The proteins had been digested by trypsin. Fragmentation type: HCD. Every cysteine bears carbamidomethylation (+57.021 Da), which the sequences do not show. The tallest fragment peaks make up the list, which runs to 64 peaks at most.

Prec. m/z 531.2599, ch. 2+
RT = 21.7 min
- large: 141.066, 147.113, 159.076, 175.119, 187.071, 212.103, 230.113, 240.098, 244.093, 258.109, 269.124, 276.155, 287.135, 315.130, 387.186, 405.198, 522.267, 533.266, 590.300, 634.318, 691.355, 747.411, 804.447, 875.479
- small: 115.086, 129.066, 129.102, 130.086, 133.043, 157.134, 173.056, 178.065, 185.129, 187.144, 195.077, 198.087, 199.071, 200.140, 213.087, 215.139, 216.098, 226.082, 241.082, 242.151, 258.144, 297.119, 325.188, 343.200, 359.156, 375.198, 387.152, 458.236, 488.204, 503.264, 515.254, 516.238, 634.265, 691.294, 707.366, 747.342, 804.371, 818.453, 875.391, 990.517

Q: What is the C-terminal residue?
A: K (lysine).

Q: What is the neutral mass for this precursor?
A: 1060.505 Da, found by subtracting 1.00728 from the m/z and multiplying the difference by 2.

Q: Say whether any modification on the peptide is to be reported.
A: No.

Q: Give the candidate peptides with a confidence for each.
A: ADGALTQEEK
Posterior probability: 99%

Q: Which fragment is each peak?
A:
129.102,y1-H2O
130.086,y1-NH3
147.113,y1
159.076,a2
187.071,b2
216.098,a3
226.082,b3-H2O
242.151,int GAL
244.093,b3
258.144,y2-H2O
276.155,y2
287.135,a4
297.119,b4-H2O
315.130,b4
325.188,int LTQ-H2O
343.200,int LTQ
359.156,int TQE
387.152,int QEE
387.186,y3-H2O
405.198,y3

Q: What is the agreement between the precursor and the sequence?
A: The m/z should be 531.2591 in theory, so the error is +1.5 ppm.

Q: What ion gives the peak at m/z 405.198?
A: m/z 405.198 is y3: the last 3 residues (EEK), charge 1+.